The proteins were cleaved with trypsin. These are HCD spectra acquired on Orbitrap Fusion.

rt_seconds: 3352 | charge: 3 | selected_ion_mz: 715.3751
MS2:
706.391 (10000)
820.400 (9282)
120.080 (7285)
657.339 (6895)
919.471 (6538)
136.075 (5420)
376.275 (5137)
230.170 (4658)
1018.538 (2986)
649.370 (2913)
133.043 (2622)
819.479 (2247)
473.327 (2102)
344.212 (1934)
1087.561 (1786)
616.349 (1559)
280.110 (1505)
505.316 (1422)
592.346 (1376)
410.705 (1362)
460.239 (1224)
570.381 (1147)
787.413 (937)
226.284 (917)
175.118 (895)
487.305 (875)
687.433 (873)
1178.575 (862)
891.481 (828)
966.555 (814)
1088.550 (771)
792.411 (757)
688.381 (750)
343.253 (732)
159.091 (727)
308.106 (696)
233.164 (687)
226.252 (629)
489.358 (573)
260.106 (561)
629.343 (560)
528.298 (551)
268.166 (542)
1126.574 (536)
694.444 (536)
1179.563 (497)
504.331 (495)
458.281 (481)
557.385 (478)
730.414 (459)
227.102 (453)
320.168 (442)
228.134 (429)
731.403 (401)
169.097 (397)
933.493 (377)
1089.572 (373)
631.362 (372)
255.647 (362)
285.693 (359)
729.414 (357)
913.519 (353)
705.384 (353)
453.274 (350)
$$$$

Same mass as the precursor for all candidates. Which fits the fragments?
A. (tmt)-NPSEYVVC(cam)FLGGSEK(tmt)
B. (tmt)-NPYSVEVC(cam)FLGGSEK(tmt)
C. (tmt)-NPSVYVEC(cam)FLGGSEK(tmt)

Option A, (tmt)-NPSEYVVC(cam)FLGGSEK(tmt).

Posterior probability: 0.99
Peak annotations:
mz,ion
120.080,immonium F
133.043,immonium C(cam)
136.075,immonium Y
228.134,int LGG
230.170,intact tag
260.106,int VC(cam)
280.110,int C(cam)F-CO
308.106,int C(cam)F
344.212,b1
376.275,y1
487.305,y2-H2O
505.316,y2
528.298,b3
592.346,y3
629.343,a4
631.362,y4-H2O
649.370,y4
657.339,b4
688.381,y5-H2O
706.391,y5
792.411,a5
819.479,y6
820.400,b5
891.481,a6
919.471,b6
1018.538,b7
1126.574,y8
1178.575,b8